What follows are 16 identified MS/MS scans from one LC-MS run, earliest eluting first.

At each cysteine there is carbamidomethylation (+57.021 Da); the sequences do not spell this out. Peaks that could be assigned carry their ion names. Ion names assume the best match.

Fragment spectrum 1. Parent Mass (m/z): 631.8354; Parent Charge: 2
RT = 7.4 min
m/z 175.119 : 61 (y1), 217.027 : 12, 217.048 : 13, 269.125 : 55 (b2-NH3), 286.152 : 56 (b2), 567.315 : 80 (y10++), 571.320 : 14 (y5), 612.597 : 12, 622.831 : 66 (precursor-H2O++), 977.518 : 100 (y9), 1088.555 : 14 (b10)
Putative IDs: {"ERPTAHPVAER": "probable"}
Precursor error: +2.8 ppm

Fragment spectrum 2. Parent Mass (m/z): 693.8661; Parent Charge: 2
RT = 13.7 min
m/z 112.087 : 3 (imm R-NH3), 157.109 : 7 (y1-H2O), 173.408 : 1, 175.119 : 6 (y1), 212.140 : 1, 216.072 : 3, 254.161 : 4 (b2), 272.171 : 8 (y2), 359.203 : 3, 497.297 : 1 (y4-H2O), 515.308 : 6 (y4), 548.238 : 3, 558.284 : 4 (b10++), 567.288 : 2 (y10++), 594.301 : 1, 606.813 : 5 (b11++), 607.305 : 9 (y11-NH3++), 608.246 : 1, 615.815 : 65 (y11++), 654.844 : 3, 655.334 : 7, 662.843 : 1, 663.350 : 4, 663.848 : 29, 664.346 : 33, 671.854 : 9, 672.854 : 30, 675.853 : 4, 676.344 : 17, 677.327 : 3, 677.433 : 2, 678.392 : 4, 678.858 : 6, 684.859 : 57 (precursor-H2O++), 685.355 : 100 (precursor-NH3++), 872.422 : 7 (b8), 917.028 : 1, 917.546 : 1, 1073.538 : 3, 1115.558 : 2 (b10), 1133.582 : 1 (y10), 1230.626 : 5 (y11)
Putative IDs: {"RPGFSPTESRPR": "probable"}
Precursor error: +0.9 ppm

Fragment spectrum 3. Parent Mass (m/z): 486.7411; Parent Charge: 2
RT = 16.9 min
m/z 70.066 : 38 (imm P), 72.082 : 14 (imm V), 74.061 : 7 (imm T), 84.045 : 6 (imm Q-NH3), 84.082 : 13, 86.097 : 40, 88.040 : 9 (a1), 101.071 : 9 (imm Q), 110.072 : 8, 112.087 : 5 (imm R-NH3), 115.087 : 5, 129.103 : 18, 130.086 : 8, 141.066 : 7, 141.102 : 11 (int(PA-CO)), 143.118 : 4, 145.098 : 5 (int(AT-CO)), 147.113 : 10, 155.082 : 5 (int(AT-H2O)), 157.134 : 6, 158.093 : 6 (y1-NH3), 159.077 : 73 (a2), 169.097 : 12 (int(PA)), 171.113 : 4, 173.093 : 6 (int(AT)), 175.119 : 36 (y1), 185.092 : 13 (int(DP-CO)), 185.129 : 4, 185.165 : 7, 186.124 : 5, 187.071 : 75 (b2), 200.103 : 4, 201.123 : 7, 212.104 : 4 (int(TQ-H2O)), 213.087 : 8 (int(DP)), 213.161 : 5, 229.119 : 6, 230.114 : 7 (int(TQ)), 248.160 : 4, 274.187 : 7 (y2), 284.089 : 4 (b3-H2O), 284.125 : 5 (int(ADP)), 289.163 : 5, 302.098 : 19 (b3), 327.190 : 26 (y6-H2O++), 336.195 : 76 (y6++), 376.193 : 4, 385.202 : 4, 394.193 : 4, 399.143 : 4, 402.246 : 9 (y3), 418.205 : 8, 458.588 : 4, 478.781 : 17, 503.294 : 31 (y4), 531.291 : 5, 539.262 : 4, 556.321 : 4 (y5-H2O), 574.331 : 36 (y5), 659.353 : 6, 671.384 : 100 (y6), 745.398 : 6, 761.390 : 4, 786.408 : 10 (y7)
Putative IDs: {"DADPATQVR": "secure"}
Precursor error: +0.4 ppm

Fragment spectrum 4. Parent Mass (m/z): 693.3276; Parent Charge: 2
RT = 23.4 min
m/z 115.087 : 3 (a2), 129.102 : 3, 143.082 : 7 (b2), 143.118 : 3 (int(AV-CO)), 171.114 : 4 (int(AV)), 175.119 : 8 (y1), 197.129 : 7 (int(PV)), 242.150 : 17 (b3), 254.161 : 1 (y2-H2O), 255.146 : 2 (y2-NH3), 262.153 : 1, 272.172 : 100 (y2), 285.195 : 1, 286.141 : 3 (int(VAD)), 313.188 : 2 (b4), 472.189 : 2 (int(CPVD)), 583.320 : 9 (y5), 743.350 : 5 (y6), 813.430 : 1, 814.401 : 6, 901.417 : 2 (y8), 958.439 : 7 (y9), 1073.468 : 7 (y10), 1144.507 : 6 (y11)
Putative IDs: {"AAVADGSACPVDPR": "secure"}
Precursor error: +0.1 ppm

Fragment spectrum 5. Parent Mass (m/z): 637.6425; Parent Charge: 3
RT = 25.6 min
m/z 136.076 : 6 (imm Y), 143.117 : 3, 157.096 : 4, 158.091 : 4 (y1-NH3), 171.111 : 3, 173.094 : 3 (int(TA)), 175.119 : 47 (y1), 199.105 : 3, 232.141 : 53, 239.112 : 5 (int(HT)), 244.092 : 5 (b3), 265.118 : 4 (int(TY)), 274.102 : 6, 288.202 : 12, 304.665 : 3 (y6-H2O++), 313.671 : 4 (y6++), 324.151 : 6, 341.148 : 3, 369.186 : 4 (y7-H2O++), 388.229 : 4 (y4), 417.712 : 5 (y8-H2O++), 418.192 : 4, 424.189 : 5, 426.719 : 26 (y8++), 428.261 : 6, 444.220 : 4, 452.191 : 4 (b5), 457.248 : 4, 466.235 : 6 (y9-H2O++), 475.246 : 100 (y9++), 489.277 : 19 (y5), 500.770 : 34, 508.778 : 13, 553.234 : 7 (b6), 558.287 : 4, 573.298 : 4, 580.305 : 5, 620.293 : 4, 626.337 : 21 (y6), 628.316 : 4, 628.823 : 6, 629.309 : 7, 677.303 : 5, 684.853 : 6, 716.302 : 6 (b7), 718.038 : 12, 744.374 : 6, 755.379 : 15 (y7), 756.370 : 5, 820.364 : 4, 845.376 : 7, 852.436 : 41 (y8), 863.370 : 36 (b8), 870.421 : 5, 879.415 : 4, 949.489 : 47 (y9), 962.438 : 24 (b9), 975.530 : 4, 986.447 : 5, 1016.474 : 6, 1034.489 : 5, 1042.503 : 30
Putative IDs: {"ADGAHTYFVPPEHTAAAR": "secure"}
Precursor error: -0.8 ppm

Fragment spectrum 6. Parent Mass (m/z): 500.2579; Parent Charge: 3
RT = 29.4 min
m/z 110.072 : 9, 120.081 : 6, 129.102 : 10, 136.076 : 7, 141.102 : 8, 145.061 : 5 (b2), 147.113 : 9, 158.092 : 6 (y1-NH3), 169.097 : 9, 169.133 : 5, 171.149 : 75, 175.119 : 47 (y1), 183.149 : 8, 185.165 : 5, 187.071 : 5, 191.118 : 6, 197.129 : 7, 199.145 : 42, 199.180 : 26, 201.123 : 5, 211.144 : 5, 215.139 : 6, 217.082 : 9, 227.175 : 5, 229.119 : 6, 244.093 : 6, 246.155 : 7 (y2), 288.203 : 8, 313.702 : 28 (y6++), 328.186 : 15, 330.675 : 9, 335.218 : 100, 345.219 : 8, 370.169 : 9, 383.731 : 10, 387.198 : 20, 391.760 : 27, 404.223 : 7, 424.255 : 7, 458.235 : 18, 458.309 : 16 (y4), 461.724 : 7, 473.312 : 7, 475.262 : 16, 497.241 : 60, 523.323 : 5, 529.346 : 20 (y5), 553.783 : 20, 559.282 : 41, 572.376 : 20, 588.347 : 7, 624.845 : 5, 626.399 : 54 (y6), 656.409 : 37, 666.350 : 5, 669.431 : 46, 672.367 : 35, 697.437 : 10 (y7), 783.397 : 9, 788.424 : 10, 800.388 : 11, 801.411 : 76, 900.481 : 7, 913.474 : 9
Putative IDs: {"GSGGAASAGGEAPALVAR": "probable"}
Precursor error: -1.1 ppm

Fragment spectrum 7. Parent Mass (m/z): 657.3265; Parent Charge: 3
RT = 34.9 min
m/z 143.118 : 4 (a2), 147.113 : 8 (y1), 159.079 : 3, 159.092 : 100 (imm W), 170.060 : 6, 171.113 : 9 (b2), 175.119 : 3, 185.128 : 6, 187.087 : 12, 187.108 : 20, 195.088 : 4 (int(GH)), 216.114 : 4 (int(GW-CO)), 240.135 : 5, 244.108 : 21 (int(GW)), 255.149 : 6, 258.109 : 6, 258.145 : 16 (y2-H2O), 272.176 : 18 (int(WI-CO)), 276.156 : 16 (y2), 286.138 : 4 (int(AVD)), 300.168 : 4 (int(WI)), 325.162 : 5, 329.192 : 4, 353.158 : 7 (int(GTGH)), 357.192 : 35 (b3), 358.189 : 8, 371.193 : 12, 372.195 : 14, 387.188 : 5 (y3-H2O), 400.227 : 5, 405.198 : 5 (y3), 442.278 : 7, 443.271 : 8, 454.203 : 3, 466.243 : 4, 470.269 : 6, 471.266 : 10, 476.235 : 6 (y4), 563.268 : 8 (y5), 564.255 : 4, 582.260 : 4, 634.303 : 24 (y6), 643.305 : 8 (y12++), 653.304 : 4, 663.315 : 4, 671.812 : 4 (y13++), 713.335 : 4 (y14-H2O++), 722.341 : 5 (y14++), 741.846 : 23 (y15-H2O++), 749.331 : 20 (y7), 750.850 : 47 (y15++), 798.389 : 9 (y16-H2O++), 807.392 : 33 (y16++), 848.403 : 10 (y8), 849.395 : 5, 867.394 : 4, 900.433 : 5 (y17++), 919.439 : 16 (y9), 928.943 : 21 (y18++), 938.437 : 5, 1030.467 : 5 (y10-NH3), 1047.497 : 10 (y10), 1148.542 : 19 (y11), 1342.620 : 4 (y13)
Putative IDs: {"IGWIGTGHTQAVDASAEEK": "secure"}
Precursor error: +1.8 ppm

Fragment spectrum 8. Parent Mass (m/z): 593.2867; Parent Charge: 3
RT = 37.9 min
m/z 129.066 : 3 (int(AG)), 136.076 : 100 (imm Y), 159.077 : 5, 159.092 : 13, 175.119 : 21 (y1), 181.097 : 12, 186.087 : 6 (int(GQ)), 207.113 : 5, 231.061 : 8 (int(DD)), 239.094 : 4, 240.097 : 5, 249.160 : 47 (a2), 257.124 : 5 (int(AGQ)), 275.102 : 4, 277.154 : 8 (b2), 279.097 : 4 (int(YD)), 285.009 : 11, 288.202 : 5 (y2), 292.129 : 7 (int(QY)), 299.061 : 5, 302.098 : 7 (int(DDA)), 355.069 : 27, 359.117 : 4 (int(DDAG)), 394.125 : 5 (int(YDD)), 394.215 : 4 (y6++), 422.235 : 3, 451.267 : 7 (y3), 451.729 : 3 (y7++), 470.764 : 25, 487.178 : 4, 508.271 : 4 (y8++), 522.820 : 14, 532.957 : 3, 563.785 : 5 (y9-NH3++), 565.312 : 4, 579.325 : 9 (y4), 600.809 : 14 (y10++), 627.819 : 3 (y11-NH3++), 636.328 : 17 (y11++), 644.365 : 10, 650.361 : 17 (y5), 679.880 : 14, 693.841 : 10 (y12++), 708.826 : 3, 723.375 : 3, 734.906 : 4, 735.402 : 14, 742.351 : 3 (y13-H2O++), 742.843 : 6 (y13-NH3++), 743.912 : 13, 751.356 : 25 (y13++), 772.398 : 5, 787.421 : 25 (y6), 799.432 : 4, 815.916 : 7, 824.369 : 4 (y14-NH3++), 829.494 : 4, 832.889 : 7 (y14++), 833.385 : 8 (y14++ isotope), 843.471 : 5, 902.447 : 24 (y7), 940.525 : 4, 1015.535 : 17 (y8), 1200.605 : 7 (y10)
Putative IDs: {"LYDDAGQLDHAQYLR": "secure"}
Precursor error: -2.7 ppm

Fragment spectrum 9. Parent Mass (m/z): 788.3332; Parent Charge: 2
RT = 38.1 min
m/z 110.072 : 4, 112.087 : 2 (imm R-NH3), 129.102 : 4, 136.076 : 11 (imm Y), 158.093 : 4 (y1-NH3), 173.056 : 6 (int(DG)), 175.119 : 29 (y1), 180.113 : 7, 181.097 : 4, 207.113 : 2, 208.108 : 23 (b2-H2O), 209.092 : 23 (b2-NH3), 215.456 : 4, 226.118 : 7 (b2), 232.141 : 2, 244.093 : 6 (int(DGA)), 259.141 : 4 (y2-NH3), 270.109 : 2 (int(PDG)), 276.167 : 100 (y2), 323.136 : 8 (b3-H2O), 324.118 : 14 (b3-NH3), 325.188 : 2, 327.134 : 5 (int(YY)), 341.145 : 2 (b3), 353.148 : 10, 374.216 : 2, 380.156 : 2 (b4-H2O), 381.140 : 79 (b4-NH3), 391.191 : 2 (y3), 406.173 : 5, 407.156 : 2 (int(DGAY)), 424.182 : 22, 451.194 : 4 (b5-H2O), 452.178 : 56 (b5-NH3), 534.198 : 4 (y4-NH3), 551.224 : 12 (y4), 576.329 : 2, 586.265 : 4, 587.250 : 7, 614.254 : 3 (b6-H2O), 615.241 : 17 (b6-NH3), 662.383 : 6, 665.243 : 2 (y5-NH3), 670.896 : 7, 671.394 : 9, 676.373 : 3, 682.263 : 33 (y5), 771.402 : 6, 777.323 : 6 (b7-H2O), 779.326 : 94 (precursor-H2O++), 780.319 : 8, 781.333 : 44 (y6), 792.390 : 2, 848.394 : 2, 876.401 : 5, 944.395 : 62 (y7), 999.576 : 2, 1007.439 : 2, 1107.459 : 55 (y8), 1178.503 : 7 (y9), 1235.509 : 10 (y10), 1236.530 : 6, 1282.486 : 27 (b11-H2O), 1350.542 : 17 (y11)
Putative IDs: {"QPDGAYYVMCDTR": "secure"}
Precursor error: +1.6 ppm

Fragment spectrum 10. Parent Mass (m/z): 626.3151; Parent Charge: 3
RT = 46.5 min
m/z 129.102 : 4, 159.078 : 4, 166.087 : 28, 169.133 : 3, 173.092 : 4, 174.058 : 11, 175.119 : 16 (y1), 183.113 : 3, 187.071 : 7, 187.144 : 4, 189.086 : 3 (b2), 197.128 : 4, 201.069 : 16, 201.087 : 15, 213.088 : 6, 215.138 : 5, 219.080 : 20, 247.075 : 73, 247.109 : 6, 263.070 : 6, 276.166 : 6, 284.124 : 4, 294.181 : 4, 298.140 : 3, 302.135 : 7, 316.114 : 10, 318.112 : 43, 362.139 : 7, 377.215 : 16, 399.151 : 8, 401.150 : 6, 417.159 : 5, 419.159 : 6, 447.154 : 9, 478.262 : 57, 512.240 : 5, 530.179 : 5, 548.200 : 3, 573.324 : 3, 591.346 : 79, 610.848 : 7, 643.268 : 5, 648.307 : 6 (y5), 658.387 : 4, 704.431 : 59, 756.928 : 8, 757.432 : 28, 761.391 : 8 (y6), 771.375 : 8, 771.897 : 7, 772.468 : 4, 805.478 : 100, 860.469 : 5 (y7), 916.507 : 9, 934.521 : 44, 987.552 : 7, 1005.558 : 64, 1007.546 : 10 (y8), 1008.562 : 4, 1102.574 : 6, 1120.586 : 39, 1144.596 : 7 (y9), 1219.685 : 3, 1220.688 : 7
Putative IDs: {"STFPDGKHFVLTAWDR": "probable"}
Precursor error: -1.8 ppm

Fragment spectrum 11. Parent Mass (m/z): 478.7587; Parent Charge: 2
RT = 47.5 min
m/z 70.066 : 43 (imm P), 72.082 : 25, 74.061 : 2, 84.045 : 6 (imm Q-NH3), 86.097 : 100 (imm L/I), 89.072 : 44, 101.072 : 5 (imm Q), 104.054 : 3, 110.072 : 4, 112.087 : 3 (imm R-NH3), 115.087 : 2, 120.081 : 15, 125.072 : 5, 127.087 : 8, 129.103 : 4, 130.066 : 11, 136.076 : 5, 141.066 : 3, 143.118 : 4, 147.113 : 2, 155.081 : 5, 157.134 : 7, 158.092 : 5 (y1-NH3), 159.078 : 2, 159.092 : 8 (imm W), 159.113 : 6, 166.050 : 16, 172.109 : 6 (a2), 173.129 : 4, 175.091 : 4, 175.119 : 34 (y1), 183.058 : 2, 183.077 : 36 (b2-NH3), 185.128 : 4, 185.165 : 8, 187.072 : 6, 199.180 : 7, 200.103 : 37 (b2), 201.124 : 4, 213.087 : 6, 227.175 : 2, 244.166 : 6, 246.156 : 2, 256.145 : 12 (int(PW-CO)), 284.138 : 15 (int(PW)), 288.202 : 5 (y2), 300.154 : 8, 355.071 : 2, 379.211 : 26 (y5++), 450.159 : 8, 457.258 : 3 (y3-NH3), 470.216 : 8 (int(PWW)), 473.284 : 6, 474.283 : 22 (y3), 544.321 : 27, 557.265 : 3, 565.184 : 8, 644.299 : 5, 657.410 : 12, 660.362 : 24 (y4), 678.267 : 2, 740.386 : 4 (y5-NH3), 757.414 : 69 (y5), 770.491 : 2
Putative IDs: {"AQPWWIR": "secure"}
Precursor error: +0.0 ppm

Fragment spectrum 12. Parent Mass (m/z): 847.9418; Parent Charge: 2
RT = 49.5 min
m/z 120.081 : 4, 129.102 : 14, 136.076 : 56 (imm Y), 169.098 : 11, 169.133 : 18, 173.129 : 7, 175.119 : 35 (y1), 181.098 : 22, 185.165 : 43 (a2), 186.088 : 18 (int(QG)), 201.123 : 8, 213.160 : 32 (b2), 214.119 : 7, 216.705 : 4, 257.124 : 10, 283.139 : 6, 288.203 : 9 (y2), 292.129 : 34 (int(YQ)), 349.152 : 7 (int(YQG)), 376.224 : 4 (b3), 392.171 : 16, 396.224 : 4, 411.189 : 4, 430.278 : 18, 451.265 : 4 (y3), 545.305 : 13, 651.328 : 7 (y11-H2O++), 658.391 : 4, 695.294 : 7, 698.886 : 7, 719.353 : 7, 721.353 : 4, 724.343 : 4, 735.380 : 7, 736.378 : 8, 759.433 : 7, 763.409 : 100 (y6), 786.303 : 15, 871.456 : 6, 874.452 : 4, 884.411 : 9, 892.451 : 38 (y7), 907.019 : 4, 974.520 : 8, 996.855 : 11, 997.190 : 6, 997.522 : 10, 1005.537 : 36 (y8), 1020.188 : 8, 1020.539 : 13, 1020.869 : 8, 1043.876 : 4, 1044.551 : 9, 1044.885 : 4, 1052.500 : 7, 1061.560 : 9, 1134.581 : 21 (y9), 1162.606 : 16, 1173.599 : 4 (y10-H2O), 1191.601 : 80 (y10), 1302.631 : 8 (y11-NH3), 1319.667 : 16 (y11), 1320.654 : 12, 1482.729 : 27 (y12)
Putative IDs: {"VIYQGELEPSQYLR": "secure"}
Precursor error: +0.9 ppm

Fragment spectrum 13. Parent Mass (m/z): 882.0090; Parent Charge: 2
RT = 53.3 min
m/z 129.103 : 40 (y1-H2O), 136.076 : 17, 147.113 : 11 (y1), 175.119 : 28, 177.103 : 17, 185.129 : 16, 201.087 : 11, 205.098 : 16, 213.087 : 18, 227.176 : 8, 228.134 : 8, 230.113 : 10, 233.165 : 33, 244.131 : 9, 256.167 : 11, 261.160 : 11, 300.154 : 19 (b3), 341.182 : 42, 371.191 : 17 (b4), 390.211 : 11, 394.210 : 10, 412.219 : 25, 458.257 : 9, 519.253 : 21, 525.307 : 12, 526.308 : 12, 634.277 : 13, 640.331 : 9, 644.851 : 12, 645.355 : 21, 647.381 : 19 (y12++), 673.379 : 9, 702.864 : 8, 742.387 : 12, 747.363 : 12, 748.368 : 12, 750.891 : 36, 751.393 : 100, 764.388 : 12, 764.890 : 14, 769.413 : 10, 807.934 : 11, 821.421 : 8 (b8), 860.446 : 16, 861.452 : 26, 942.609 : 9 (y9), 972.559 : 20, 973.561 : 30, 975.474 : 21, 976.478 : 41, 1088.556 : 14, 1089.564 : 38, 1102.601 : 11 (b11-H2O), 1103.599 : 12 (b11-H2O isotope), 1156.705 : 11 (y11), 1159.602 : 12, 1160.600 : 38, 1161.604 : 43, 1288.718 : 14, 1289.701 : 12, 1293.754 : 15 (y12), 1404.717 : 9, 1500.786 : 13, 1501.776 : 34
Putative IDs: {"GEIAVHDVSVLQLAALK": "probable"}
Precursor error: +2.6 ppm

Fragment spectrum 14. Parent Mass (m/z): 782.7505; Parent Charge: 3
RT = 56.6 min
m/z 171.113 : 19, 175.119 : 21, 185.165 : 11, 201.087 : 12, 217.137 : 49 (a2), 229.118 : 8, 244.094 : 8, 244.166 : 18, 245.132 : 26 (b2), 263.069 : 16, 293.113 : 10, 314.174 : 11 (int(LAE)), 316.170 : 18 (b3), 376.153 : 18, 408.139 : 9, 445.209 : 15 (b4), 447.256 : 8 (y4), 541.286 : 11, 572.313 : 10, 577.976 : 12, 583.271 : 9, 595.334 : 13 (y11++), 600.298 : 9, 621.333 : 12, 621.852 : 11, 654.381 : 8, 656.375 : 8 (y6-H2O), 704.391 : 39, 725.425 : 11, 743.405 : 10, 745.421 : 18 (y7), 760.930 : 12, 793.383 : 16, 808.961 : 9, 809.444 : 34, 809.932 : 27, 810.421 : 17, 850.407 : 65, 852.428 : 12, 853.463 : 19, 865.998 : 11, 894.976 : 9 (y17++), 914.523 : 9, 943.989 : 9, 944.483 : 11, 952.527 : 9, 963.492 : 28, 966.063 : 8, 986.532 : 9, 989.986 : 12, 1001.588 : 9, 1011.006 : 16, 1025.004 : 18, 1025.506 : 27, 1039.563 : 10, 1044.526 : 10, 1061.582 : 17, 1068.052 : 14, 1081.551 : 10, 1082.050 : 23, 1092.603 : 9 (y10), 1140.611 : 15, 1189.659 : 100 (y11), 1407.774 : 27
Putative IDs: {"MLAEIGSVENIPSFIAQVKDGK": "probable"}
Precursor error: -0.2 ppm

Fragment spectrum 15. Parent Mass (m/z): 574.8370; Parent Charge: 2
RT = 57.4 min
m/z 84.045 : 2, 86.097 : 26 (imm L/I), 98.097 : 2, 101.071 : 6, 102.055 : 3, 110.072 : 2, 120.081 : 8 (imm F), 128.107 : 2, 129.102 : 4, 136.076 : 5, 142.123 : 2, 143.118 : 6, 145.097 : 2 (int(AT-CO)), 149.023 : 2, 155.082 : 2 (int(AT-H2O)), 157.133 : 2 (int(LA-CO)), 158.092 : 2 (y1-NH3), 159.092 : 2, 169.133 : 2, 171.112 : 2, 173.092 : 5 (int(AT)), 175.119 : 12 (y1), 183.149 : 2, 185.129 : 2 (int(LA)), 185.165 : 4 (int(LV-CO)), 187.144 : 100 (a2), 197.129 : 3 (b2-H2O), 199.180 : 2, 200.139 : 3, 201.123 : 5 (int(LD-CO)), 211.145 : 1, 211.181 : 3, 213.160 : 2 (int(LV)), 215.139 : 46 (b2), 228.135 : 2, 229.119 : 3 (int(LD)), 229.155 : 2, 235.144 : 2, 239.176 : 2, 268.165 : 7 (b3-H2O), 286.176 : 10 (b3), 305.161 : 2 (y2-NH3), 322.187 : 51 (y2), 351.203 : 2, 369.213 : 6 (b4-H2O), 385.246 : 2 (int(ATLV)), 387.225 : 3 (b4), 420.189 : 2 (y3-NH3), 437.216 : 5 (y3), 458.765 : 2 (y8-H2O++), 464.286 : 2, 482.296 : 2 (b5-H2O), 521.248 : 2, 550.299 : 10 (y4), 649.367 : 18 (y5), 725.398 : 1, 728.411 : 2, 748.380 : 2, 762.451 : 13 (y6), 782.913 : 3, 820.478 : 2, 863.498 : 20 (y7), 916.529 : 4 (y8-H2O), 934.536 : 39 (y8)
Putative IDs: {"TLATLVLDFR": "secure"}
Precursor error: -0.6 ppm

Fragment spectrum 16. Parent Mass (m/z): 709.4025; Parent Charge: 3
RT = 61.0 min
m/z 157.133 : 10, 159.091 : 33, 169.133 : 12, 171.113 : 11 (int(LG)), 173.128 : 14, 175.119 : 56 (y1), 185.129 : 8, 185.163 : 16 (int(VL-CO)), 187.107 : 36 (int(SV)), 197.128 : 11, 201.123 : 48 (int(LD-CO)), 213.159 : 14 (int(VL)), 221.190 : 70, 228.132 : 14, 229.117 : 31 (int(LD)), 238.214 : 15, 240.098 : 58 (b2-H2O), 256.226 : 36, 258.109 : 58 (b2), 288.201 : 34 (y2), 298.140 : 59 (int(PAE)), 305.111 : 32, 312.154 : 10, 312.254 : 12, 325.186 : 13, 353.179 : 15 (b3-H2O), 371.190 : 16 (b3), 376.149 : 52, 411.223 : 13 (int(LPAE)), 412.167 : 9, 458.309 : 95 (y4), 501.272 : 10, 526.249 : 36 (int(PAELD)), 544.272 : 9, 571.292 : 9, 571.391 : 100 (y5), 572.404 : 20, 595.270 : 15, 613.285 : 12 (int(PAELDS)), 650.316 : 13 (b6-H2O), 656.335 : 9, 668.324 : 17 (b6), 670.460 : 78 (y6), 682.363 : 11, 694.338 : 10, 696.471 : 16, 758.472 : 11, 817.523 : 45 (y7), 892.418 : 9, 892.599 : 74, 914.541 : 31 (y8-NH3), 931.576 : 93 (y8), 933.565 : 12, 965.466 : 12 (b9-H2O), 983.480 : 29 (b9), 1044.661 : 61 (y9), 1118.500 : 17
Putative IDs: {"EQLPAELDSVLNFVLGLLR": "secure"}
Precursor error: +3.5 ppm

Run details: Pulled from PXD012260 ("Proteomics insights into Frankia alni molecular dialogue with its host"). The biological source of the sample is Frankia alni ACN14a. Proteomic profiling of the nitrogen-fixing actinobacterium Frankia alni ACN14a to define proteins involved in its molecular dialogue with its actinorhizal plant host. The sample: strain: ACN14a. Digestion was done with trypsin. Recorded on Q Exactive.